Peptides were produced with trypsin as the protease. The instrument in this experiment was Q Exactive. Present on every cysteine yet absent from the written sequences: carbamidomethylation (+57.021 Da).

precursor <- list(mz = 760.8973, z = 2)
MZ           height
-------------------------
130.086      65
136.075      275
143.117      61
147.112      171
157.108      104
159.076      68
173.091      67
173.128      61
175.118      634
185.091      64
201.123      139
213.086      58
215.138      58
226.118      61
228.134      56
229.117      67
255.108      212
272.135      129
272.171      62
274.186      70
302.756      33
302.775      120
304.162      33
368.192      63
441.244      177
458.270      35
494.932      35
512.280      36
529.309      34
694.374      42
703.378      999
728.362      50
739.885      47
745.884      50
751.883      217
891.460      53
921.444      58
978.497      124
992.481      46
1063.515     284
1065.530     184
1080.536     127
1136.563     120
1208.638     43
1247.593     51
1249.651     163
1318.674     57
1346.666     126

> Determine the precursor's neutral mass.
Using (m/z − 1.00728) × 2, the mass is 1519.780 Da.

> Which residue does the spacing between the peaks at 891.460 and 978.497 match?
The distance between the peaks is 87.037, which fits the residue mass of serine (S), 87.032.

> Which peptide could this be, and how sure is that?
1. DRLASSGYAAAPSVR, 0.99

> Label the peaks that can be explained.
175.118 -> y1, 274.186 -> y2, 458.270 -> y4, 529.309 -> y5, 891.460 -> y9, 978.497 -> y10, 1065.530 -> y11, 1136.563 -> y12, 1249.651 -> y13, 703.378 -> y14 2+, 272.135 -> b2, 921.444 -> b9, 992.481 -> b10, 1063.515 -> b11, 1247.593 -> b13, 1346.666 -> b14, 157.108 -> y1-H2O, 441.244 -> y4-NH3, 512.280 -> y5-NH3, 694.374 -> y14-H2O 2+, 255.108 -> b2-NH3, 368.192 -> b3-NH3, 1318.674 -> a14, 751.883 -> precursor-H2O 2+, 159.076 -> AS internal, 185.091 -> PS internal, 136.075 -> immonium Y

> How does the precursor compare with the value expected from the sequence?
The m/z should be 760.8944 in theory, so the error is +3.8 ppm.

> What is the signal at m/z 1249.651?
That peak, m/z 1249.651, is y13: the last 13 residues (LASSGYAAAPSVR), charge 1+.